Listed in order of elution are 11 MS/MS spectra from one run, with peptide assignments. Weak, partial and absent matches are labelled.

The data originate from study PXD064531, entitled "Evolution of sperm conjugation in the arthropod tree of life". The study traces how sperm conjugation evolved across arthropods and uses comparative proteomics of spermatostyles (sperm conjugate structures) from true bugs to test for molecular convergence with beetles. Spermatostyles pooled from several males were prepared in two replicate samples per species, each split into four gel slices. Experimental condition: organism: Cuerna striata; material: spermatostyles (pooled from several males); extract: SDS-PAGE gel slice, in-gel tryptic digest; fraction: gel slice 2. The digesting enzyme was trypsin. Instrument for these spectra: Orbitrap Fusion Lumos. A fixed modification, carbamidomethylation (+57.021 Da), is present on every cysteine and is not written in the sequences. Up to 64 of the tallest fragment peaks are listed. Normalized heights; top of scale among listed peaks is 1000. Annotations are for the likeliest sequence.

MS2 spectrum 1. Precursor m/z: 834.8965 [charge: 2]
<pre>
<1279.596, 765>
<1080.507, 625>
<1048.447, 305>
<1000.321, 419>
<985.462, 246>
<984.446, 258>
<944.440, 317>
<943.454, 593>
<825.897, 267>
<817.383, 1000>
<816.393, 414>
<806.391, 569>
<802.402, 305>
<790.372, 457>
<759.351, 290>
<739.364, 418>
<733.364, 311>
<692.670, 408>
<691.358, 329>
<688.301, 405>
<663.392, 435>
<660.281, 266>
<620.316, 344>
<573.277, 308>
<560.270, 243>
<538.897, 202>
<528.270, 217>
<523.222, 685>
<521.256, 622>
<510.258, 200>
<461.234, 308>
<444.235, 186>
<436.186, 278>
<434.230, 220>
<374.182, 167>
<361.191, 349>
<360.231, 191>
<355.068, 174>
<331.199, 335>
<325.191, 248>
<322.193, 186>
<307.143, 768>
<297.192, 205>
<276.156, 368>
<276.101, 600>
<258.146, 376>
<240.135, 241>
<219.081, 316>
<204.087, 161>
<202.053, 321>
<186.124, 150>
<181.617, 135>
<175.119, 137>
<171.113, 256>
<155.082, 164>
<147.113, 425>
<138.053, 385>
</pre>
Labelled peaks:
147.113: y1
155.082: b2-CH4SO
219.081: b2
258.146: y2-H2O
276.101: b3
276.156: y2
434.230: y4
521.256: y5
620.316: y6
688.301: b14-NH3++
691.358: y7
790.372: y15-NH3++
806.391: y8
825.897: prec-NH3++
943.454: y9
1048.447: b10
1080.507: y10
1279.596: y12
Sequence: AM[Oxidation]GIAQHHDAVSGTEK picked at isotope +1 (99%)
Calculated mass: 1666.7733 Da; Share of listed intensity explained: 39%; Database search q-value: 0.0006; Order not fixed by the main ion series: A1-M2, A5-Q6, G13-T14

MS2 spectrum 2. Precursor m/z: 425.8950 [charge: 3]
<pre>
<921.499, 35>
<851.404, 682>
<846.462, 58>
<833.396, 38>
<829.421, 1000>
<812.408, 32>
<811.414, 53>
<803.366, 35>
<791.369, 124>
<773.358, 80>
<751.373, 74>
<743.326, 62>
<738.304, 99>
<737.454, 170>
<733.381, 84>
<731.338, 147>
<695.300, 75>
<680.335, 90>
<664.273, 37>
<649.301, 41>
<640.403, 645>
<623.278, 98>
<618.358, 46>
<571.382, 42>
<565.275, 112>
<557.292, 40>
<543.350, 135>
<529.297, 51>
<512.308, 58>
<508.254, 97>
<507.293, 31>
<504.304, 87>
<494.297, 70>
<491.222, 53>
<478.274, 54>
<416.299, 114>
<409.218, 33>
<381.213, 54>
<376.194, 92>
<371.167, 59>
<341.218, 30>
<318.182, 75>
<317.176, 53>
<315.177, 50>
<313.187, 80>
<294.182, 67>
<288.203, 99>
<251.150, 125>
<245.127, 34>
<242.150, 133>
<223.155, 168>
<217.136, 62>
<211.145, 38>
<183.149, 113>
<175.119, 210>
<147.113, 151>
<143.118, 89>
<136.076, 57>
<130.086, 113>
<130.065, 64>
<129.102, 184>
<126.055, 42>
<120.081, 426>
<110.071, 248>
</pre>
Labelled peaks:
120.081: immonium F
129.102: y1-H2O
130.086: y1-NH3
147.113: y1
217.136: a2
245.127: b2
416.299: y3
565.275: b10++
618.358: y5
733.381: y6
846.462: y7
Sequence: FPGQLN[Deamidated]SDLRK (70%)

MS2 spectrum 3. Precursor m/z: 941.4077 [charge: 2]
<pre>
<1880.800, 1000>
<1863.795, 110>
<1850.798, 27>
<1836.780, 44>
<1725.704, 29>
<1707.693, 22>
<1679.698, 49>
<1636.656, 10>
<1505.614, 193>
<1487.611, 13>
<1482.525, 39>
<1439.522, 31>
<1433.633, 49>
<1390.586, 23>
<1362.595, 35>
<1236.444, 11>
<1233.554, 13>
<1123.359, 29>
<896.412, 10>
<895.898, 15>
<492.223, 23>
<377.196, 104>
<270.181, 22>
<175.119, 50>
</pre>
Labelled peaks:
175.119: y1
270.181: b3
377.196: y3
492.223: y4
1362.595: a13
1390.586: b13
1482.525: y13-NH3
1487.611: b14-H2O
1505.614: b14
1636.656: b15
1679.698: a16
1707.693: b16
1725.704: y15
Sequence: VGLIGSCTNSSYEDMAR and a sodium ion in place of a proton (+21.982 Da), position not fixed by the fragments (40%)

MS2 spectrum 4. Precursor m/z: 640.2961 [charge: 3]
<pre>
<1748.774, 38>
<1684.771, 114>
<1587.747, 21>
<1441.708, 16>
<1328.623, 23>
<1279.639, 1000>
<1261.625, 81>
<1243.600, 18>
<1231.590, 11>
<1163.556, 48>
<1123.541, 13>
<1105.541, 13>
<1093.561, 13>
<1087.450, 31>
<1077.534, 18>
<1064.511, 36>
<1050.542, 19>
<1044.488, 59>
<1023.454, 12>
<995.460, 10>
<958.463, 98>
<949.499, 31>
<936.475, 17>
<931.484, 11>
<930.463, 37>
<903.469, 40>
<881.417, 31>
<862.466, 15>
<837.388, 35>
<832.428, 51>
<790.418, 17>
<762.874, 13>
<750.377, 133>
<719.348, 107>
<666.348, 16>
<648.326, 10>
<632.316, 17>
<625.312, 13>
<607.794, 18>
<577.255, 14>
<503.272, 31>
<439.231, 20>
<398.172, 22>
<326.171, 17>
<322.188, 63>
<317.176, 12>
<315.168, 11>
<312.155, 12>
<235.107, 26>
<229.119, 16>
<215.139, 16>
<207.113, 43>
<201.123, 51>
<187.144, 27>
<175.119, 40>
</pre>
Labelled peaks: no assignments
Sequence: no peptide assigned

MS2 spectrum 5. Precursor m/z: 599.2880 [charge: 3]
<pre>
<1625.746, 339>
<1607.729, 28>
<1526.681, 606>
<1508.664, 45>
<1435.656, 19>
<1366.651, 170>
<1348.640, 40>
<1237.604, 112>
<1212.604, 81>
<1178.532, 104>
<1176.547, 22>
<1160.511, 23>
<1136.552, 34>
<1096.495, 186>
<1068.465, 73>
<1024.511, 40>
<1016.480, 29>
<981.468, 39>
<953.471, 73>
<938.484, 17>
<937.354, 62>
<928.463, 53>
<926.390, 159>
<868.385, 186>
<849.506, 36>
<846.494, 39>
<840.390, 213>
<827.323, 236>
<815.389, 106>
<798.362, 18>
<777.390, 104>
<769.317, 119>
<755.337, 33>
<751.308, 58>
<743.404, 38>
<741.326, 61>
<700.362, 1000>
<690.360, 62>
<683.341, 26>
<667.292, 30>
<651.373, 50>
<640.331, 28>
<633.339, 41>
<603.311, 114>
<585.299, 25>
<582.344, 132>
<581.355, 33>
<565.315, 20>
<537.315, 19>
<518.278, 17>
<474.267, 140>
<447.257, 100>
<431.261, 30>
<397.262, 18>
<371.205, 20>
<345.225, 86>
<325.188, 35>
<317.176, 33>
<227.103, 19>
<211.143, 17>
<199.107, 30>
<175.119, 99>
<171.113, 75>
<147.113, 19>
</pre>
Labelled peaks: no assignments
Sequence: unidentified

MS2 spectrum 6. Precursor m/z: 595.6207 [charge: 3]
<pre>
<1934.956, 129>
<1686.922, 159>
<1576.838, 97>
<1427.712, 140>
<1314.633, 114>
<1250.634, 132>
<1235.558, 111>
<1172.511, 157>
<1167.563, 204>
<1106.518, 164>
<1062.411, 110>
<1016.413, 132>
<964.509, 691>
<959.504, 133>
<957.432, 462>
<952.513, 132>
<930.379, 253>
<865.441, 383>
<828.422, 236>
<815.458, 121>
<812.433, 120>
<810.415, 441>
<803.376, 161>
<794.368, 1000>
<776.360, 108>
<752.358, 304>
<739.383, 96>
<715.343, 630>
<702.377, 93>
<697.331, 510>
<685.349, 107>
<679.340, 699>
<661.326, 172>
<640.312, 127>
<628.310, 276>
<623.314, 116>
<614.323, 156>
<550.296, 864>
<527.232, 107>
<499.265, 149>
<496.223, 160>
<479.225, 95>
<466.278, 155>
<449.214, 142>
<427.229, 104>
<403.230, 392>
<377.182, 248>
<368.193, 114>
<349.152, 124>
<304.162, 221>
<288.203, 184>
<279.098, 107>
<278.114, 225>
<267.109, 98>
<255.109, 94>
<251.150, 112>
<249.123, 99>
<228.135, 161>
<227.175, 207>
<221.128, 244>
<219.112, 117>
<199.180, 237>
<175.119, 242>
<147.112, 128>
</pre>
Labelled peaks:
175.119: y1
221.128: a2
249.123: b2
279.098: int(YD)
304.162: y2
403.230: y3
479.225: y7++
550.296: y4
628.310: b5
661.326: y5-H2O
679.340: y5
697.331: b6-H2O
715.343: b6
776.360: y6-H2O
794.368: y6
810.415: b7-H2O
828.422: b7
957.432: y7
1106.518: b9
1235.558: b10
Sequence: TFVHE[Methyl]SIYDEFVER (55%)

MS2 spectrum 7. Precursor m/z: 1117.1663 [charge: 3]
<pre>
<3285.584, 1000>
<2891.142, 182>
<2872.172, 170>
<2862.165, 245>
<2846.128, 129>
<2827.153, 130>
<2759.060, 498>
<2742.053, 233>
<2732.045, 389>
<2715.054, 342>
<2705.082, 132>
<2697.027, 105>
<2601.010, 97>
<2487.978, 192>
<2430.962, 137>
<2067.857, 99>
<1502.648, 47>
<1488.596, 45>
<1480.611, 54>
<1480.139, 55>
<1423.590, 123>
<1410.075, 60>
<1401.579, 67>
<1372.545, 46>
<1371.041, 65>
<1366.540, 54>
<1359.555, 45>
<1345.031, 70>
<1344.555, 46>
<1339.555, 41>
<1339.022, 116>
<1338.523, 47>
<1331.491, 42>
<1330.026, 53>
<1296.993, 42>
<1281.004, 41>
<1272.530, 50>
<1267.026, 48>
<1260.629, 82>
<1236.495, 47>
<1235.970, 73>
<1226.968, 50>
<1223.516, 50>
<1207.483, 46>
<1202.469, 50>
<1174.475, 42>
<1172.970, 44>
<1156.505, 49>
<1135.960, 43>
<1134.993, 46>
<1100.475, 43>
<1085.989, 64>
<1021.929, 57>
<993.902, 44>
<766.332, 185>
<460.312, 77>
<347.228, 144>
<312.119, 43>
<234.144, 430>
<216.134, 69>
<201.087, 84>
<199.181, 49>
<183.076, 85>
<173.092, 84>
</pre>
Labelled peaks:
173.092: a2
183.076: b2-H2O
201.087: b2
216.134: y2-H2O
234.144: y2
312.119: b3-H2O
347.228: y3
460.312: y4
1235.970: b24-NH3++
1338.523: b26++
1339.022: b26++ iso1
2430.962: b23
2487.978: b24
2601.010: b25-H2O
2759.060: b27-H2O
2872.172: b28-H2O
Sequence: EAESCDCLQGFQLTHSLGGGTGSGMGTLLISK with a calcium ion in place of two protons (+37.947 Da); the site is not settled (20%) / EAESCDCIQGFQLTHSLGGGTGSGMGTLLISK with a calcium ion in place of two protons (+37.947 Da); the site is not settled (20%)
These differ only by I and L, which have the same mass.

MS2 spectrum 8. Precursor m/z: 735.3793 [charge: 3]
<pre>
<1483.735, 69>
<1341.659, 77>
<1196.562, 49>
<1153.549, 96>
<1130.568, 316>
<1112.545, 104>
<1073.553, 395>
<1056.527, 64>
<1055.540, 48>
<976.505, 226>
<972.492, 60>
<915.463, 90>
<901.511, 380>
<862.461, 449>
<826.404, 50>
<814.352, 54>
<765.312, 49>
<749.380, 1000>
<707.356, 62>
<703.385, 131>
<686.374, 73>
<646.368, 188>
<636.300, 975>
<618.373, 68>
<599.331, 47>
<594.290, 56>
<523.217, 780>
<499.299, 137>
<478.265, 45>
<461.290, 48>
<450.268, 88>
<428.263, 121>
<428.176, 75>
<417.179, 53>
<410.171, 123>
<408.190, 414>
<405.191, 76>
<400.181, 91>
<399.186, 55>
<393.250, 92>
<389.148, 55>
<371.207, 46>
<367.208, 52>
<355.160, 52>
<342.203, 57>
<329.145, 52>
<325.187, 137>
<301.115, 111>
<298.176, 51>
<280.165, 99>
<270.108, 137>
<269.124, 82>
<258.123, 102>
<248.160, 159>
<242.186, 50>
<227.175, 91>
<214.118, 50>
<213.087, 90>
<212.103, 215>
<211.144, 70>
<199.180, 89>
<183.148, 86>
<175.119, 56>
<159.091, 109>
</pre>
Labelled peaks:
159.091: immonium W
199.180: int(LL-CO)
212.103: int(PN)
213.087: int(PD)
227.175: int(LL)
242.186: b2
248.160: y2
258.123: int(WA)
269.124: int(GPN)
270.108: int(GPD)
325.187: int(PNL)
342.203: int(LID)
371.207: int(IWA)
389.148: int(IDC)
405.191: int(WAF)
408.190: y3
428.176: int(PDGTG)
428.263: b3
499.299: b4
523.217: y4
618.373: a5
636.300: y5
646.368: b5
686.374: b6-NH3
703.385: b6
749.380: y6
862.461: y7
915.463: b8
972.492: b9
976.505: y8
1055.540: b10-H2O
1056.527: b10-NH3
1073.553: b10
1112.545: b11-H2O
1130.568: b11
1341.659: b13
1483.735: y14-NH3
Sequence: KIWAFGPDGTGPNLLIDCTK picked at isotope +1 (99%)
Calculated mass: 2202.1143 Da; Share of listed intensity explained: 78%; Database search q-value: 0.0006; Order not fixed by the main ion series: K1-I2, P7-D8, T19-K20

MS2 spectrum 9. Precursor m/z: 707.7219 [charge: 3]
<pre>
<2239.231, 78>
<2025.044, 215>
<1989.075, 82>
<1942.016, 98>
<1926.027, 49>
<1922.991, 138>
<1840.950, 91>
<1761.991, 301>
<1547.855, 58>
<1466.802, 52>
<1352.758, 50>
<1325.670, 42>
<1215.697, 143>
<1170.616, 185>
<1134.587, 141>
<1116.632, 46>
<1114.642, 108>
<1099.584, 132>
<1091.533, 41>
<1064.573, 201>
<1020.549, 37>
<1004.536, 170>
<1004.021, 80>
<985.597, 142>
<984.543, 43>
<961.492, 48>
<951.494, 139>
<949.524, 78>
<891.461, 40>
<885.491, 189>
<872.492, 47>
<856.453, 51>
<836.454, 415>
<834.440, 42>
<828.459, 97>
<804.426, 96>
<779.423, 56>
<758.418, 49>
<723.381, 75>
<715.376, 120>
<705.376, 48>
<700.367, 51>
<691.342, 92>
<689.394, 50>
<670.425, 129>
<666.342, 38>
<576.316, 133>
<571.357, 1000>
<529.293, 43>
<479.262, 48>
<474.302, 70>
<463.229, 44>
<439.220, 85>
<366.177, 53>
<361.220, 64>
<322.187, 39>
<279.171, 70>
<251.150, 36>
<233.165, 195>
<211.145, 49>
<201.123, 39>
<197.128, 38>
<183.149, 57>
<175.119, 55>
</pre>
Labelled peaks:
439.220: y3
529.293: b5
666.342: y5
715.376: b6
779.423: y6
828.459: b7
836.454: y7
885.491: b8
949.524: y8
984.543: b9
1099.584: b10
1170.616: b11
Sequence: KGTELWLGVDALGLNIYEK picked at isotope +2 (99%)
Calculated mass: 2118.1361 Da; Share of listed intensity explained: 22%; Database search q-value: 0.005; Order not fixed by the main ion series: K1-L5, N15-I16, Y17-K19

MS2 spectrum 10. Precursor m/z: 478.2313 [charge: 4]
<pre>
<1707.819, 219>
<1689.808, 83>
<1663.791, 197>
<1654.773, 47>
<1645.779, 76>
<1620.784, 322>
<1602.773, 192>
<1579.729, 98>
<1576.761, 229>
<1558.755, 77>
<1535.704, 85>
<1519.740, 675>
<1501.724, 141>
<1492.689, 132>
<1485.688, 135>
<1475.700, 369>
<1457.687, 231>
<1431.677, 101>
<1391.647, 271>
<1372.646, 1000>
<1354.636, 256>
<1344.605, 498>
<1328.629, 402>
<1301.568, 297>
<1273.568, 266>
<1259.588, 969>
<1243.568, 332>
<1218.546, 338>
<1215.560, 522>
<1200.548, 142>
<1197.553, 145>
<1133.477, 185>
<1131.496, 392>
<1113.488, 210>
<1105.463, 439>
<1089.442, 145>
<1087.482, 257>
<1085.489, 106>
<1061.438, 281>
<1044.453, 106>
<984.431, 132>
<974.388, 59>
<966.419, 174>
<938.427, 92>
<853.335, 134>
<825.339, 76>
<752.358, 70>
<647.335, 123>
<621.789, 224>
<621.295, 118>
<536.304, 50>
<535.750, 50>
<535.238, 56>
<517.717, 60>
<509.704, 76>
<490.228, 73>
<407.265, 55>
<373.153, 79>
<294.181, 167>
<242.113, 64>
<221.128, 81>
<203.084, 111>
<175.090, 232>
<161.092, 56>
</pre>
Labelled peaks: no assignments
Sequence: none found

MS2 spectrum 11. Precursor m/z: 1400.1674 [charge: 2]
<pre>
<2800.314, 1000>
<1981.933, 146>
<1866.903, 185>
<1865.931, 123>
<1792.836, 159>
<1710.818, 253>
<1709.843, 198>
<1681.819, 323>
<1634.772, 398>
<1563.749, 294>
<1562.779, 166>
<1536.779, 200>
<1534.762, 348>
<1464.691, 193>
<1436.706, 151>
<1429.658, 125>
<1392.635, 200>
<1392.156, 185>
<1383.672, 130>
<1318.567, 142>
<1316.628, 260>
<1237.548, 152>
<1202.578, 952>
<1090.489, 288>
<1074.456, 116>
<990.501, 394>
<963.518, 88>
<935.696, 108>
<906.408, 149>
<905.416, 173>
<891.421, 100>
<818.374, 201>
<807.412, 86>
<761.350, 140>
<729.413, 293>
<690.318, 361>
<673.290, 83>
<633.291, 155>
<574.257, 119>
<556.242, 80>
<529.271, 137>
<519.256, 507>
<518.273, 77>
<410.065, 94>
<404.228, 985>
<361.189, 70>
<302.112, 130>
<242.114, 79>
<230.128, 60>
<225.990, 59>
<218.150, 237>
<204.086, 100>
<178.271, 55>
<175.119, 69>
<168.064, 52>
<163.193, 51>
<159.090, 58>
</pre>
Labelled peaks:
159.090: immonium W
218.150: y2
242.114: b3
302.112: int(N[Deamidated]W)
404.228: y3
519.256: y4
556.242: b6-H2O
574.257: b6
633.291: y5
673.290: y6-NH3
690.318: y6
761.350: y7
818.374: y8
905.416: y9
990.501: b9
1090.489: y11
1202.578: b11
1237.548: y12
1316.628: b12
1562.779: b14
1709.843: b15
1981.933: b18
Sequence: SGPFGQIFRPDNFVFGQSGAGNN[Deamidated]WAK (80%) / SGPFGQIFRPDNFVFGQSGAGN[Deamidated]NWAK (15%)
The doubt is over which residue is modified.